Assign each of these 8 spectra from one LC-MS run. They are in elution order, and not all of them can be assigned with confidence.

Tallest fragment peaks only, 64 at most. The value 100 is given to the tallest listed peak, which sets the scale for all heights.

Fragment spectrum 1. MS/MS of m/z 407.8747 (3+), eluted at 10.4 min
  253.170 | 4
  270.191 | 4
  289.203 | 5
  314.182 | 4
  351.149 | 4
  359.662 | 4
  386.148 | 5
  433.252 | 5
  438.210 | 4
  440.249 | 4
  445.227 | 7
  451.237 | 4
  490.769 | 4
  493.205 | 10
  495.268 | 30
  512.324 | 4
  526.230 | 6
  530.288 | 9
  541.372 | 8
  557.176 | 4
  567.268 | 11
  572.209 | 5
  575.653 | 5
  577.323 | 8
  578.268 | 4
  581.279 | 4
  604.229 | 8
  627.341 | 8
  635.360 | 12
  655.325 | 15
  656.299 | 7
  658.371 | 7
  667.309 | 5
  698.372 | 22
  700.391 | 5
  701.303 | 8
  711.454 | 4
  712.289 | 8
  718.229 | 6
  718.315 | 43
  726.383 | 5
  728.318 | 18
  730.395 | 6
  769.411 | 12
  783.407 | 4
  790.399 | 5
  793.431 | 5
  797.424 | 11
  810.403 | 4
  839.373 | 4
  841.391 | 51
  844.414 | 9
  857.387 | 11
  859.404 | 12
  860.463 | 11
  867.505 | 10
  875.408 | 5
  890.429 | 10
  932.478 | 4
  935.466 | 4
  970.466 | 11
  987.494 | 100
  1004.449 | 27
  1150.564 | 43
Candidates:
- AYLRPQC(+57.02)ADK: probable, 85%
- something else: outside chance, 15%
Explained intensity: 36%; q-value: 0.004; Residues whose order the peaks leave open: L3-R4, P5-Q6, C7-K10
What each peak is:
987.494,y8
718.315,y6
1150.564,y9
970.466,y8-NH3
857.387,y7-NH3
567.268,y9-NH3++
493.205,y4
572.209,internal PQC(+57.02)AD
386.148,internal PQC(+57.02)
433.252,internal YLR
359.662,y6++
351.149,y6-NH3++

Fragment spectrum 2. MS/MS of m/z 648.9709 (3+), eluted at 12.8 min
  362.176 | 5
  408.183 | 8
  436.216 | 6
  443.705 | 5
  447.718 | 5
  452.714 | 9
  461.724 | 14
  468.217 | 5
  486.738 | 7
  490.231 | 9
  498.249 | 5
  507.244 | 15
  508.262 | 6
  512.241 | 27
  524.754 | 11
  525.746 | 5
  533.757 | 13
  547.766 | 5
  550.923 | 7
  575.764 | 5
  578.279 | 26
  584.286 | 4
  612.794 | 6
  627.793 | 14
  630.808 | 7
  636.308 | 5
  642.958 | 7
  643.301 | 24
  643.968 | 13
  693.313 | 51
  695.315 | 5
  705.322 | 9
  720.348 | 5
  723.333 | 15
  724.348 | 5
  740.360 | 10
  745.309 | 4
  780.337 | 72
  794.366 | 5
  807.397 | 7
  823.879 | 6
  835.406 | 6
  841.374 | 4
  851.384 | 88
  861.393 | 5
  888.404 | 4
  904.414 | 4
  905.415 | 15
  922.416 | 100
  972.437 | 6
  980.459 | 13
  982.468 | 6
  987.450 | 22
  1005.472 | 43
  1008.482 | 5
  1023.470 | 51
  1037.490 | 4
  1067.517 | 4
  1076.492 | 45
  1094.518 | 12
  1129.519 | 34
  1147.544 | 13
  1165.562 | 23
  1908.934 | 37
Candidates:
- SRAYSASQATAASN(+0.98)AASSSR: secure, 99%
Explained intensity: 68%; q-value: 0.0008; Residues whose order the peaks leave open: S1-A6, S17-R20
What each peak is:
922.416,y10
851.384,b8
780.337,y8
693.313,y7
1023.470,b10
1076.492,b11-H2O
1005.472,b10-H2O
512.241,b10++
578.279,y6
643.301,prec-NH3+++
1165.562,b12
905.415,b9-NH3
723.333,b7
507.244,y5
461.724,b9++
1147.544,b12-H2O
1094.518,b11
705.322,b7-H2O
490.231,y5-NH3
452.714,b9-H2O++
642.958,prec-H2O+++
436.216,y4
362.176,b7++
547.766,b11++
636.308,b6
904.414,b9-H2O

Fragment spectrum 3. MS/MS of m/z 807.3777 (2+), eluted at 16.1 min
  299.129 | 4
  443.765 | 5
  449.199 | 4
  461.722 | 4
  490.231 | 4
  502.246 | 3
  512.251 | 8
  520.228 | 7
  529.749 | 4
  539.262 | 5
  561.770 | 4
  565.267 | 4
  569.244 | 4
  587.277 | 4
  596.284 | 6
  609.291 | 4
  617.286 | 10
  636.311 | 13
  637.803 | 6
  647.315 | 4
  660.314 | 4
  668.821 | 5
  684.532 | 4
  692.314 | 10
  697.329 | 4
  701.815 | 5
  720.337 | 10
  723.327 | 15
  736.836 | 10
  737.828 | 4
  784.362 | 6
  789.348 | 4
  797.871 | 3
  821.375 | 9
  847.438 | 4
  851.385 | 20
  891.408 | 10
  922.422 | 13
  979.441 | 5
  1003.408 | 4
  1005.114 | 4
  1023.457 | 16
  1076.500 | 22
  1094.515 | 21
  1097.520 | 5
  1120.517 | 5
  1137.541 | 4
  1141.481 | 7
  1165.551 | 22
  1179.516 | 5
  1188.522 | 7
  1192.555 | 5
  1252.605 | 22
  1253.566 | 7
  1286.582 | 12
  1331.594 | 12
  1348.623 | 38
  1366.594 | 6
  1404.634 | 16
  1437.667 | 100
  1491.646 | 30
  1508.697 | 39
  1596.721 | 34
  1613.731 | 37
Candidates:
- SRAYSASQATAASNAAS: secure, 99%
Explained intensity: 61%; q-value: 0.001; Residues whose order the peaks leave open: S1-S5, N14-A15
What each peak is:
1437.667,b15
1508.697,b16
1348.623,b14-H2O
1613.731,prec
1491.646,b16-NH3
1252.605,b13
1165.551,b12
1076.500,b11-H2O
1094.515,b11
851.385,b8
723.327,b7
636.311,b6
922.422,b9
891.408,y10
692.314,y8
512.251,b10++
520.228,y6
539.262,b11-NH3++
461.722,b9++
449.199,y5
565.267,b5

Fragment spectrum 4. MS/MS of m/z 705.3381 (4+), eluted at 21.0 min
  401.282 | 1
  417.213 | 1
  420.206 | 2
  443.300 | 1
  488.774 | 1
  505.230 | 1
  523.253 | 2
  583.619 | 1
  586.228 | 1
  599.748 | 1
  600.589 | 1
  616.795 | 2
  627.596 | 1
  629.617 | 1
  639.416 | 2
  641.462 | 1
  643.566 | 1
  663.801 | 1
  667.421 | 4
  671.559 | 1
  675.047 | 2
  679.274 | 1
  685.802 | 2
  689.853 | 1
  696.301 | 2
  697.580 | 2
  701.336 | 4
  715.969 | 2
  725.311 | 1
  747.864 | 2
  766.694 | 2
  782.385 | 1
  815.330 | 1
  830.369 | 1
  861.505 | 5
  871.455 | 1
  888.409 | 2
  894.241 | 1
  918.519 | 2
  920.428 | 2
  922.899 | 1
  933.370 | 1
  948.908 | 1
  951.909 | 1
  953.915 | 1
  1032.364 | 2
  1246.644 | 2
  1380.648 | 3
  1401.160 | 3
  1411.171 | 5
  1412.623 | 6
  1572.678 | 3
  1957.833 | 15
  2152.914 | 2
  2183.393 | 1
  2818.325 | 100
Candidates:
- RVLGQLH(+57.02)GGPSSC(+57.02)SATGTNRSDQYGR: outside chance, 35%
- something else: favoured, 65%
What each peak is:
2818.325,prec
1957.833,y19
1412.623,y13
861.505,b7
667.421,b6
1572.678,y14
918.519,b8
1246.644,b12
523.253,y4
830.369,y15++
725.311,y6

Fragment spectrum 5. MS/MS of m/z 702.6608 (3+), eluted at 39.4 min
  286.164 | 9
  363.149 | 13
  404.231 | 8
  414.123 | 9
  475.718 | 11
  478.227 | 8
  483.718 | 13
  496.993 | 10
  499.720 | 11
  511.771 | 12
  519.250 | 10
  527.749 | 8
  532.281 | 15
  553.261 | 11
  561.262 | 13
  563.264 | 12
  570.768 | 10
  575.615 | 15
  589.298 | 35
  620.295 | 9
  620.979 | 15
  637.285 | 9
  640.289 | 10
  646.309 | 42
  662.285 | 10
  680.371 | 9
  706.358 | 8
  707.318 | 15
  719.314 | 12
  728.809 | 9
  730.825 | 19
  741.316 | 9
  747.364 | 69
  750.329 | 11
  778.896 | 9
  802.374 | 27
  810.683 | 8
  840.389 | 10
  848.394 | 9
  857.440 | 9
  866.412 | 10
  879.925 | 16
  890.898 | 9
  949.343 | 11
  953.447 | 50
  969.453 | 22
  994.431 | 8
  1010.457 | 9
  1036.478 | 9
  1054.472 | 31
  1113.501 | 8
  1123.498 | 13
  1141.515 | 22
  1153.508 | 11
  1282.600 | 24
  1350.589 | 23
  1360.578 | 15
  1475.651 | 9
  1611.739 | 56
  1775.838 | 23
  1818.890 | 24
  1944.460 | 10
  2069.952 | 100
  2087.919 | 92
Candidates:
- SDQYGRVFTSW(+31.99)TGGGAAASR: probable, 90%
Explained intensity: 30%; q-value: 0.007; Residues whose order the peaks leave open: S1-Q3, Y4-R6, V7-F8, G15-A16, A17-R20
What each peak is:
747.364,y9
953.447,b8
589.298,y7
1282.600,y13-H2O
1775.838,y17
1141.515,b10
730.825,b12++
879.925,y17-NH3++
532.281,y6
707.318,b6
1123.498,b10-H2O
750.329,b13-H2O++
1153.508,y12
1036.478,b9-H2O
527.749,b9++
404.231,y4

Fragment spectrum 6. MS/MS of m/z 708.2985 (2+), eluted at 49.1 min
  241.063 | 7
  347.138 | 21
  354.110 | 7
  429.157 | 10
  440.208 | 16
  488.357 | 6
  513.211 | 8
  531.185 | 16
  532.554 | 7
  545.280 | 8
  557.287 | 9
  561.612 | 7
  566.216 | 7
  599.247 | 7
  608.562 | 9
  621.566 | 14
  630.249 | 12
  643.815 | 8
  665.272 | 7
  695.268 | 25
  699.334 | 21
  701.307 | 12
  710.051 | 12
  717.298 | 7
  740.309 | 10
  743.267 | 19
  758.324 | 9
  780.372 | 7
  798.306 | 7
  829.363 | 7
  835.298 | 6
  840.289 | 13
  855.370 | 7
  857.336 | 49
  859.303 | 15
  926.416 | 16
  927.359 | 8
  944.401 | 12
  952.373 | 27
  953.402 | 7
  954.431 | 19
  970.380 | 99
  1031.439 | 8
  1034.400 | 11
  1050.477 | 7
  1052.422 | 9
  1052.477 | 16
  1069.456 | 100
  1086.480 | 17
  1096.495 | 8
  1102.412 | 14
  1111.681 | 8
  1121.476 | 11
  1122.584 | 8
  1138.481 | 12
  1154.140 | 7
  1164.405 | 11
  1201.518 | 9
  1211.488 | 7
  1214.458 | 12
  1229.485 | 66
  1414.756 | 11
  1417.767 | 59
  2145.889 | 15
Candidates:
- DPGTC(+57.02)PDNIVC(+57.02)PA: favoured, 80%
- something else: outside chance, 20%
What each peak is:
1069.456,b10
970.380,b9
1229.485,b11
952.373,b9-H2O
347.138,y3
743.267,b7
531.185,b5
840.289,b8-NH3
1052.422,b10-NH3
513.211,internal PGTC(+57.02)P
1211.488,b11-H2O

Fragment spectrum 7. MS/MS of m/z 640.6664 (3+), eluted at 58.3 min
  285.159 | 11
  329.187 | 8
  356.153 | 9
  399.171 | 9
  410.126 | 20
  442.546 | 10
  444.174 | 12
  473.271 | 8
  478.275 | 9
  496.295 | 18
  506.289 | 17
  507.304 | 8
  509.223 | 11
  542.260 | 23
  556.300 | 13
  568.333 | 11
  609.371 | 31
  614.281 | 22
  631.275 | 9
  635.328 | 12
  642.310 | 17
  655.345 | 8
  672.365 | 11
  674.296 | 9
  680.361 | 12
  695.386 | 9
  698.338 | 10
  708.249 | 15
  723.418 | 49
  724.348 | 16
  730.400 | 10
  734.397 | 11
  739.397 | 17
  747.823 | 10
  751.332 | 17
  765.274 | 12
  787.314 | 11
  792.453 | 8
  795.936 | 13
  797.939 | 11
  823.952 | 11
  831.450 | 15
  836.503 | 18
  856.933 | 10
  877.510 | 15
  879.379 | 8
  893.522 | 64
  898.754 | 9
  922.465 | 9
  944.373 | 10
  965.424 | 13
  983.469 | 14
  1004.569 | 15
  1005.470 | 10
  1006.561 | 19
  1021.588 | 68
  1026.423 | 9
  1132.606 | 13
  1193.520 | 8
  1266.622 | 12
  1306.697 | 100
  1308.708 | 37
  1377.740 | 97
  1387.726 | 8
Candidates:
- SGNANVAGDIQGLNIHLAR: secure, 99%
Explained intensity: 49%; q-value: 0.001; Residues whose order the peaks leave open: S1-N3, G8-I10, H16-R19
What each peak is:
1306.697,y12
1377.740,y13
1021.588,y9
893.522,y8
723.418,y6
609.371,y5
614.281,b7
496.295,y4
836.503,y7
831.450,y16++
1004.569,y9-NH3
795.936,y15++
444.174,b5
680.361,y13-H2O++
730.400,y14-NH3++
478.275,internal LNIH

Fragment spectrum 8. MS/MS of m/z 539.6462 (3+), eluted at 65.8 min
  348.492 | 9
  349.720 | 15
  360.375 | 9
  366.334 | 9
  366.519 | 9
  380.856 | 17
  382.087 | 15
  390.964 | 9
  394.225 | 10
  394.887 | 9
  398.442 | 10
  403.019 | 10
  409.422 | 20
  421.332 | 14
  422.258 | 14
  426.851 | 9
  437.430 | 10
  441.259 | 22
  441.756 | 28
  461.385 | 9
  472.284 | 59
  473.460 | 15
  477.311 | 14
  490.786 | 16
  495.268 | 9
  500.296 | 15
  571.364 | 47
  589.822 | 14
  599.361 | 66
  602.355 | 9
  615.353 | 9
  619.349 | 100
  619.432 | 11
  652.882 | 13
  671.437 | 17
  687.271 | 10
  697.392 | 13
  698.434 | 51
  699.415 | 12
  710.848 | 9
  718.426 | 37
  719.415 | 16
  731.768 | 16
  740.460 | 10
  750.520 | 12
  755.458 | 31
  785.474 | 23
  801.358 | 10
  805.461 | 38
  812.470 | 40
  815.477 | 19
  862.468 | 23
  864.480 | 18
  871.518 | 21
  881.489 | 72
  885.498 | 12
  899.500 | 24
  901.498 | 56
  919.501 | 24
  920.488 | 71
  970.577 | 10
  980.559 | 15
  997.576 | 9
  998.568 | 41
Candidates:
- VRPFVVGGSVFPISR: favoured, 75%
- something else: outside chance, 25%
What each peak is:
619.349,y5
881.489,b9-H2O
599.361,b5
472.284,y4
901.498,y9-H2O
698.434,b6
571.364,a5
998.568,b10
812.470,b8
805.461,y7
718.426,y6
755.458,b7
919.501,y9
899.500,b9
862.468,y8
441.259,b9-H2O++
490.786,b10-H2O++
500.296,b4
980.559,b10-H2O
349.720,b6++
970.577,a10
394.225,y7-H2O++

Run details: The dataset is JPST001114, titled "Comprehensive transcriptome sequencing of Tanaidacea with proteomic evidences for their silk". The sample was taken from Zeuxo ezoensis. Silk dissolved in 6 M guanidine hydrochloride, digested; 200 ng peptides analysed by LC-MS/MS on a timsTOF Pro. Proteolytic enzyme: trypsin. MS used: timsTOF Pro.